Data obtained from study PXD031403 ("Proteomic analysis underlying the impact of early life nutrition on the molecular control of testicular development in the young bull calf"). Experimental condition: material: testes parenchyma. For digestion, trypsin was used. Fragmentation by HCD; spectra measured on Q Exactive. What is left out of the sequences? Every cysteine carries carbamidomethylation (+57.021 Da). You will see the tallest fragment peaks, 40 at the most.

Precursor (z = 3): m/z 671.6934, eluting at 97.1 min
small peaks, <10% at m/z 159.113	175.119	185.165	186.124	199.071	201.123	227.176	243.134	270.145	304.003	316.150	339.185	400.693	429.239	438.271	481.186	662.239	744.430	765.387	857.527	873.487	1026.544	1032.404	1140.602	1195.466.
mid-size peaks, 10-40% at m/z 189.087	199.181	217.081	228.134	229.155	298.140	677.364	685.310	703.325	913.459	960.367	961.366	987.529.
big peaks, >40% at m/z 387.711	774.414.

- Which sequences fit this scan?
  MFHTSVPLLNVPPELYR
Confidence in the match: 99%
Other contenders: -

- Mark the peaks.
  175.12 -> y1+, 189.09 -> TS internal, 199.18 -> LL-CO internal, 227.18 -> LL internal, 228.13 -> LN internal, 243.13 -> EL internal, 339.19 -> y5++, 387.71 -> y6++, 400.69 -> b7++, 438.27 -> PLLN internal, 677.36 -> y5+, 685.31 -> b6-H2O+, 703.33 -> b6+, 774.41 -> y6+, 873.49 -> y7+, 913.46 -> b8+, 987.53 -> y8+, 1026.54 -> b9+, 1140.60 -> b10+

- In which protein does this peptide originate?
  Cholesterol side-chain cleavage enzyme, mitochondrial (CYP11A1, P00189), residues 240 to 256.

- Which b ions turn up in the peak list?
  b6, b7, b8, b9 and b10.